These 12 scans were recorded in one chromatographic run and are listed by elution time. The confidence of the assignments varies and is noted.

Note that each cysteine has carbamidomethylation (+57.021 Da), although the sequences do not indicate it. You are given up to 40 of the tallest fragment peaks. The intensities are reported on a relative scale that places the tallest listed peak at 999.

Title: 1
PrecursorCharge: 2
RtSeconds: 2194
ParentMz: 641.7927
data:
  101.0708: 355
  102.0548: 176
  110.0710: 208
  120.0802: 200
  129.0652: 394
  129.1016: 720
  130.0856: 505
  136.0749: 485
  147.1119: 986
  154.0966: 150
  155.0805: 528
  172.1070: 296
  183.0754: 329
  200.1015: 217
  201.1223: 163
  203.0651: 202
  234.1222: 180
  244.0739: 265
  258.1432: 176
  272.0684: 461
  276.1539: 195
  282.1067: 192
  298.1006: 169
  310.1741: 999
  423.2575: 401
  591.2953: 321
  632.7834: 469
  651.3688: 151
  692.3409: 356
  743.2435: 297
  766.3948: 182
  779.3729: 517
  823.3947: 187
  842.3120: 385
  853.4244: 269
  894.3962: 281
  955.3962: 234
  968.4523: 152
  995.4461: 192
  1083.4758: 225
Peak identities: 147.1119 = y1 +K | 310.1741 = y2 +Y | 423.2575 = y3 +I | 651.3688 = y5 +EV | 766.3948 = y6 +D | 853.4244 = y7 +S | 968.4523 = y8 +D | 1083.4758 = y9 +D | 200.1015 = b2 +QA | 129.1016 = y1-H2O | 130.0856 = y1-NH3 | 183.0754 = b2-NH3 | 298.1006 = b3-NH3 | 743.2435 = b7-H2O | 842.3120 = b8-H2O | 955.3962 = b9-H2O | 101.0708 = a1 | 172.1070 = a2 | 632.7834 = precursor-H2O++ | 203.0651 = internal-DS | 102.0548 = Imm-E | 136.0749 = Imm-Y
Best match: QADDSDEVIYK
P(correct): 99%

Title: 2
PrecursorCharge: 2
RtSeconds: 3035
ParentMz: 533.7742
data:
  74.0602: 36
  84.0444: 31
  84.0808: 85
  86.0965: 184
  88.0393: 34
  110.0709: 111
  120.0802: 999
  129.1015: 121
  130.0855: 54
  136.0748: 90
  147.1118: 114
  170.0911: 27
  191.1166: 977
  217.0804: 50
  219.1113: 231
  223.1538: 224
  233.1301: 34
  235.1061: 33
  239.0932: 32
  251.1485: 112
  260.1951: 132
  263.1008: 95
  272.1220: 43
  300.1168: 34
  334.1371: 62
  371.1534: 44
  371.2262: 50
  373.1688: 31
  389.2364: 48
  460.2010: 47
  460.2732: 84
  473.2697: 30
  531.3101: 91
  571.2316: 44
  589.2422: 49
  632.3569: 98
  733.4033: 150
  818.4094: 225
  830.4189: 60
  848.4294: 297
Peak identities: 147.1118 = y1 +K | 260.1951 = y2 +L | 389.2364 = y3 +E | 460.2732 = y4 +A | 531.3101 = y5 +A | 632.3569 = y6 +T | 733.4033 = y7 +T | 848.4294 = y8 +D | 219.1113 = b2 +AF | 334.1371 = b3 +D | 129.1015 = y1-H2O | 130.0855 = y1-NH3 | 371.2262 = y3-H2O | 830.4189 = y8-H2O | 191.1166 = a2 | 217.0804 = internal-DT | 235.1061 = internal-FD-CO | 263.1008 = internal-FD | 272.1220 = internal-AAE | 373.1688 = internal-TAAE | 74.0602 = Imm-T | 84.0444 = Imm-E-H2O | 84.0808 = Imm-K-NH3 | 86.0965 = Imm-L/I | 88.0393 = Imm-D | 120.0802 = Imm-F
Best match: AFDTTAAELK
P(correct): 99%

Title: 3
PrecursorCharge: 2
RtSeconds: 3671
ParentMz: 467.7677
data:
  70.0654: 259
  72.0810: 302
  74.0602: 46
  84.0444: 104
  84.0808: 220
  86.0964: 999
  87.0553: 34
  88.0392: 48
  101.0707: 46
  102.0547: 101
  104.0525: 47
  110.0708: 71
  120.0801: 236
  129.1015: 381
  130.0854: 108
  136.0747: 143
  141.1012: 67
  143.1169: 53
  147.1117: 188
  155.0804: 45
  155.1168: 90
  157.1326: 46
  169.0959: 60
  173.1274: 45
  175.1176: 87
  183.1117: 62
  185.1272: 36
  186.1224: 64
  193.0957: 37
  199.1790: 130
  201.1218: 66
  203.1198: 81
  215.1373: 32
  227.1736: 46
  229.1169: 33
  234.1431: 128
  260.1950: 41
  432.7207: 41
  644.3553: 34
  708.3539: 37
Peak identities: 147.1117 = y1 +K | 234.1431 = y2 +S | 708.3539 = y6 | 227.1736 = b2 +IL | 129.1015 = y1-H2O | 130.0854 = y1-NH3 | 199.1790 = a2 | 201.1218 = internal-LD-CO | 229.1169 = internal-LD | 72.0810 = Imm-V | 84.0808 = Imm-K-NH3 | 86.0964 = Imm-L/I | 88.0392 = Imm-D | 104.0525 = Imm-M
Best match: ILM(ox)VLDSK
P(correct): 90%

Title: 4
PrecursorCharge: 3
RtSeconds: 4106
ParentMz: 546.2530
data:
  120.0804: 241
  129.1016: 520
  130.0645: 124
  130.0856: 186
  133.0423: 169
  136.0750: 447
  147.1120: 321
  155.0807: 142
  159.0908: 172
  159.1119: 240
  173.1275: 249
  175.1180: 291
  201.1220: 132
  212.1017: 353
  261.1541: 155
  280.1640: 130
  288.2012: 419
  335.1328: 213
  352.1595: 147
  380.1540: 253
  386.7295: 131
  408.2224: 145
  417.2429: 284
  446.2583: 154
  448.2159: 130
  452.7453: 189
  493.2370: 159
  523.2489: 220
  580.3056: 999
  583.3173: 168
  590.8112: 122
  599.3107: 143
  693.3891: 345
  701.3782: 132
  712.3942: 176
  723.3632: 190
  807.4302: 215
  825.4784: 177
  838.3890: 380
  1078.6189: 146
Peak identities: 147.1120 = y1 +K | 446.2583 = y4 +GLE | 583.3173 = y5 +H | 212.1017 = b2 +NP | 129.1016 = y1-H2O | 130.0856 = y1-NH3 | 136.0750 = Imm-Y | 159.0908 = Imm-W
Best match: NPENWSYYHGLEK
P(correct): 90%

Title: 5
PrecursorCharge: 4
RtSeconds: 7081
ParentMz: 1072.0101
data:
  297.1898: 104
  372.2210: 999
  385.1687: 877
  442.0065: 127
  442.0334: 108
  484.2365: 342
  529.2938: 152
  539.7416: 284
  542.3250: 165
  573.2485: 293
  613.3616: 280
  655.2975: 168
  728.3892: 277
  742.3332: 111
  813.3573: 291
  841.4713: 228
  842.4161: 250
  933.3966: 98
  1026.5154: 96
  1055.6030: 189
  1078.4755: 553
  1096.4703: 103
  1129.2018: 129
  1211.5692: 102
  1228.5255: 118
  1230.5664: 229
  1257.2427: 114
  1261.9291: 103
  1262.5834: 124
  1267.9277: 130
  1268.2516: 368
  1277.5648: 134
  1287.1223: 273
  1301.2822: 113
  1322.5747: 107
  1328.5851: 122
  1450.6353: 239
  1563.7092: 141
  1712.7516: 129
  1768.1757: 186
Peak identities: 372.2210 = y3 +PQK | 542.3250 = y5 +GL | 613.3616 = y6 +A | 728.3892 = y7 +D | 841.4713 = y8 +I | 1055.6030 = y10 +TL | 1287.1223 = y23++ | 1129.2018 = y30+++ | 1267.9277 = y35+++ | 385.1687 = b4 | 484.2365 = b5 +V | 655.2975 = b7 +NG | 742.3332 = b8 +S | 1712.7516 = b17 | 297.1898 = internal-PAK | 1268.2516 = y35+++ M+1
Best match: (ac)-AAAEVNGSSAPAKEEEEPMDVTTTHTENYQTLIDAGLPQK
P(correct): 90%

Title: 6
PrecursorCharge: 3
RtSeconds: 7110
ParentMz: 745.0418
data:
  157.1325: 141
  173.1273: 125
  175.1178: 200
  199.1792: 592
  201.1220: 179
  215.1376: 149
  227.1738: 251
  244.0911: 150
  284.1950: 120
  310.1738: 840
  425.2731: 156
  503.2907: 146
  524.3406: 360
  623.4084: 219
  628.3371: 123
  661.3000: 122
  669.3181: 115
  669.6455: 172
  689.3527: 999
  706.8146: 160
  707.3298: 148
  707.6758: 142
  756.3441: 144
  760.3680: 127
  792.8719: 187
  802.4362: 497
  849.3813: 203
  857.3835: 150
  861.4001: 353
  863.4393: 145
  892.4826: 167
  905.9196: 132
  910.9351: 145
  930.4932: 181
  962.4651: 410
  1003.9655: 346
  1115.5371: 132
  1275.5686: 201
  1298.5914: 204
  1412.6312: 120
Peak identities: 310.1738 = y2 +YK | 669.3181 = y5 +PFD | 792.8719 = y13++ | 861.4001 = y14++ +H | 910.9351 = y15++ +V | 1003.9655 = y17++ +GE | 669.6455 = y17+++ | 227.1738 = b2 +LL | 284.1950 = b3 +G | 962.4651 = b17++ | 199.1792 = a2
Best match: LLGEVHCGSNVLREPFDYK
P(correct): 90%

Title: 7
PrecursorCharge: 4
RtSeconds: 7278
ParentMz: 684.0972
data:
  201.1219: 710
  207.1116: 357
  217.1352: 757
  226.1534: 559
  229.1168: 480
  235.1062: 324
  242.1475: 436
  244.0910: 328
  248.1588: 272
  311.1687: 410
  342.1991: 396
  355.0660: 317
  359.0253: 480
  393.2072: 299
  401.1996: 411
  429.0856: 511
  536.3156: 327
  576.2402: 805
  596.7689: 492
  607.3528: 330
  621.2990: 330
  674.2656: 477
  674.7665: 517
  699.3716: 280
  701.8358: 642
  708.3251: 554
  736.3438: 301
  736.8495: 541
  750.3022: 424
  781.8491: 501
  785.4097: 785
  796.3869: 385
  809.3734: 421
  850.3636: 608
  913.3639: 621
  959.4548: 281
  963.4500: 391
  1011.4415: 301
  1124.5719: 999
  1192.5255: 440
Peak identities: 248.1588 = y2 +TK | 621.2990 = y6 | 708.3251 = y7 +S | 809.3734 = y8 +T | 401.1996 = b4 | 785.4097 = y17-H2O++
Best match: TALDLLAGDFETAPKPAAAATSCAAATK
P(correct): 60%

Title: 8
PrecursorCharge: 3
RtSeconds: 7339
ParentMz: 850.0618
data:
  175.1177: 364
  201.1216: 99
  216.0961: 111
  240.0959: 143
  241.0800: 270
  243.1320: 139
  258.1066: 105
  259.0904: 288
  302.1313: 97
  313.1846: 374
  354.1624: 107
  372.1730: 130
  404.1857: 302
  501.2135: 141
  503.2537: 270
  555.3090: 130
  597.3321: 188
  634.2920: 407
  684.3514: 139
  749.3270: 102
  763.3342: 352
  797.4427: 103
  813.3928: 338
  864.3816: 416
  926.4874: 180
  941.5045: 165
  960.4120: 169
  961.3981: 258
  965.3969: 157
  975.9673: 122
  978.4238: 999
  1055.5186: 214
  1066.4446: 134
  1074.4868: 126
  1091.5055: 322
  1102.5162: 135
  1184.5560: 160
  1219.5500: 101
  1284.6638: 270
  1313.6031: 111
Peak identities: 175.1177 = y1 +R | 404.1857 = y3 +ND | 503.2537 = y4 +V | 313.1846 = b3 +IAQ | 555.3090 = b5 +LE | 684.3514 = b6 +E | 813.3928 = b7 +E | 1055.5186 = b9 +LE | 1184.5560 = b10 +E | 1313.6031 = b11 +E | 354.1624 = internal-LEE-H2O | 372.1730 = internal-LEE | 501.2135 = internal-LEEE
Best match: IAQLEEELEEEQINTEM(ox)VNDR
P(correct): 99%

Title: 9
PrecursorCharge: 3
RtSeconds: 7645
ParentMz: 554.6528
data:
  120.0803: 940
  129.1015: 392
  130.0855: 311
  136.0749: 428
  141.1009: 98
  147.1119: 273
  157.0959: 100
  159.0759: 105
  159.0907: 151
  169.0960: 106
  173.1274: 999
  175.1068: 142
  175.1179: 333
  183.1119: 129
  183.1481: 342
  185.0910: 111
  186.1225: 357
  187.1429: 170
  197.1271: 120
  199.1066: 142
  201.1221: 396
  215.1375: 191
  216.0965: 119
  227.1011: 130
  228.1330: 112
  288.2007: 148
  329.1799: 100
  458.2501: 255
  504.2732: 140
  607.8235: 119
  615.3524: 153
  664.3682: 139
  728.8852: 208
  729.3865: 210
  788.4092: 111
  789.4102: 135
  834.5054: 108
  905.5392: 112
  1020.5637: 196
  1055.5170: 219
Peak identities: 147.1119 = y1 +K | 834.5054 = y7 | 905.5392 = y8 +A | 1020.5637 = y9 +D | 201.1221 = b2 +TV | 129.1015 = y1-H2O | 130.0855 = y1-NH3 | 183.1119 = b2-H2O | 173.1274 = a2 | 216.0965 = internal-TGG | 228.1330 = internal-GGL | 329.1799 = internal-ITGG | 120.0803 = Imm-F
Best match: TVITGGLDALEFIGKK
P(correct): 90%

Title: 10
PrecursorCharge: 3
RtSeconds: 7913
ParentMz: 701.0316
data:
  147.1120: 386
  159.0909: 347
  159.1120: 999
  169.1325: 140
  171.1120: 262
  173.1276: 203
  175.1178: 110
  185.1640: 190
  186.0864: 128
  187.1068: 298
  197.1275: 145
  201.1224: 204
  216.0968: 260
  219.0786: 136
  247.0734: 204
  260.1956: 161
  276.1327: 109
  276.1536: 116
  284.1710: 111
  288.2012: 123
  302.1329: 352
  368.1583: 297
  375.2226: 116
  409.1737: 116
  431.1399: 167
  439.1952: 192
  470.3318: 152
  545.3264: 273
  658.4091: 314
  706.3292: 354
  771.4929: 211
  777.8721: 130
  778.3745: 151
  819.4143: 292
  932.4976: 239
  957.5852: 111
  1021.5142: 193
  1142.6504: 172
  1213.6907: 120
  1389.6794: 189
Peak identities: 147.1120 = y1 +K | 276.1536 = y2 +E | 375.2226 = y3 +V | 545.3264 = y5 +GI | 658.4091 = y6 +I | 771.4929 = y7 +I | 1142.6504 = y11 | 1213.6907 = y12 +A | 216.0968 = b2 +SQ | 186.0864 = internal-GAG | 159.0909 = Imm-W
Best match: SQSSGAGGQGAAGGAWIIGIVEK
P(correct): 90%
Another precursor seems to contribute: VADDEALNEDVLLSMGFHK (3+, m/z 701.67): 171.1120 = b2 | 284.1710 = y2 | 706.3292 = y6 | 819.4143 = y7 | 932.4976 = y8 | 1389.6794 = y12

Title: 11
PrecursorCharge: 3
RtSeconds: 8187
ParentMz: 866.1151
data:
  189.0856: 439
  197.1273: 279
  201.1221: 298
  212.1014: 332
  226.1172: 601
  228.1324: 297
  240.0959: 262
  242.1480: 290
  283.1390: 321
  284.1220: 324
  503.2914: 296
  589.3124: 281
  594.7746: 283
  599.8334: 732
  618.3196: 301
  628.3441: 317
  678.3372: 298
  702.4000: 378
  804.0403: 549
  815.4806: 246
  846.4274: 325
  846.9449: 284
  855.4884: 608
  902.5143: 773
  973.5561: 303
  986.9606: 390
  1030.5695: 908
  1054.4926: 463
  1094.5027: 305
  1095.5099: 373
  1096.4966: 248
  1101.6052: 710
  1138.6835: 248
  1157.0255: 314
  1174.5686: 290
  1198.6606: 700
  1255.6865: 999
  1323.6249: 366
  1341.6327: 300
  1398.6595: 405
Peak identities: 589.3124 = y5 | 702.4000 = y6 +I | 815.4806 = y7 +I | 902.5143 = y8 +S | 973.5561 = y9 +A | 1030.5695 = y10 +G | 1101.6052 = y11 +A | 1198.6606 = y12 +P | 599.8334 = y12++ | 1255.6865 = y13 +G | 628.3441 = y13++ | 189.0856 = b2 +ST | 1054.4926 = b10 | 1341.6327 = b13 +STV | 1398.6595 = b14 +G | 1323.6249 = b13-H2O | 201.1221 = internal-TV | 212.1014 = internal-PN | 226.1172 = internal-GPA | 283.1390 = internal-GPAG | 678.3372 = internal-PNVHMV
Best match: STSTPNVHMVSTVGPAGASIIEEALK
P(correct): 90%

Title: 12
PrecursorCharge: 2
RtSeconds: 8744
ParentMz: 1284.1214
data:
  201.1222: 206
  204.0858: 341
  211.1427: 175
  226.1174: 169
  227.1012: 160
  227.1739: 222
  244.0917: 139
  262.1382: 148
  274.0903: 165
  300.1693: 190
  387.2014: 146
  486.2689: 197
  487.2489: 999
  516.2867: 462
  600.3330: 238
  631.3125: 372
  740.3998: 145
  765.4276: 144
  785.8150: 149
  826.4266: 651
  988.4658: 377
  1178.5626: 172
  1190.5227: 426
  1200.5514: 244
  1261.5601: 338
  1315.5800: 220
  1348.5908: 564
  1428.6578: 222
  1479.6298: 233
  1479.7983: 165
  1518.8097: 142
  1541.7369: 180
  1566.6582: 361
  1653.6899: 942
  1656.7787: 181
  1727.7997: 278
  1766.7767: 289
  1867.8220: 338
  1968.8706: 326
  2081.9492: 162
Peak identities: 516.2867 = y4 | 631.3125 = y5 +D | 988.4658 = y8 +ELD | 1190.5227 = y10 +SD | 1261.5601 = y11 +A | 1348.5908 = y12 +S | 1479.6298 = y13 +M | 1566.6582 = y14 +S | 1653.6899 = y15 +S | 1766.7767 = y16 +L | 1867.8220 = y17 +T | 1968.8706 = y18 +T | 2081.9492 = y19 +L | 486.2689 = b4 | 201.1222 = internal-SL | 300.1693 = internal-LW | 387.2014 = internal-SLW
Best match: VSLWLTTLSSMSASDELDDNQVR
P(correct): 99%

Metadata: The sample was prepared from Sparus aurata. Experimental condition: material: skin mucus; treatment: hypoxia. Proteolysis was carried out with trypsin. These spectra were measured on Q Exactive.